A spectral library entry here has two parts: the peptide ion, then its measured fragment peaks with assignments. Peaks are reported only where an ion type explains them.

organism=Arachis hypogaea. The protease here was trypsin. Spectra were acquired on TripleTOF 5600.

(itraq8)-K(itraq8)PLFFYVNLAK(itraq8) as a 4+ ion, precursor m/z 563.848
136.076	68	imm. Y
295.141	4	internal-FF
433.307	7	y1-H2O
451.319	69	y1
522.353	50	y2
635.430	5	y3
702.933	9	b6²⁺
709.525	4	a1
737.508	100	b1
749.475	11	y4
752.458	5	b7²⁺
809.485	7	b8²⁺
834.550	11	b2
919.638	19	a3
947.643	40	b3
1094.707	72	b4
1241.773	62	b5
1404.821	19	b6
Posterior probability: 99%